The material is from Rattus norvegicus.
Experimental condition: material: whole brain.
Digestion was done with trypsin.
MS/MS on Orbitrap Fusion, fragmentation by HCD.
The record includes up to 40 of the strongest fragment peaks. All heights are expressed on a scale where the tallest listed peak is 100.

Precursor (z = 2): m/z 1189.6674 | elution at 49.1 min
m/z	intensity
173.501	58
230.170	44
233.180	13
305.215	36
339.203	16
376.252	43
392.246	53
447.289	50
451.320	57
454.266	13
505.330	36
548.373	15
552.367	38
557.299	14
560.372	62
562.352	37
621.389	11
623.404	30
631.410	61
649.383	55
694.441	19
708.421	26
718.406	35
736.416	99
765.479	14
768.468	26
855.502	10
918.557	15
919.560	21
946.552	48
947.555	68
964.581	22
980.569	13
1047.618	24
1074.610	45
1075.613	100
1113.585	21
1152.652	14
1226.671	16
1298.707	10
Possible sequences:
- [TMTpro]-AALAHSEEIATSQAAATK[TMTpro] [0.99]
Modifications: a TMTpro tag on the N-terminus and a TMTpro tag on K18
Elemental formula: C90[13C]14H174N24[15N]4O34
Mass error: +4.4 ppm
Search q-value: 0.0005
Observed mass: 2377.320 Da
Residues whose order the peaks leave open: A10-T11, S12-Q13
Matched peaks: 560.372 b3 | 631.410 b4 | 451.320 y1 | 447.289 b2 | 376.252 b1 | 552.367 y2 | 305.215 cleaved tag | 623.404 y3 | 768.468 b5 | 1113.585 b8 | 694.441 y4 | 1226.671 b9 | 765.479 y5 | 1152.652 y9 | 980.569 y7 | 855.502 b6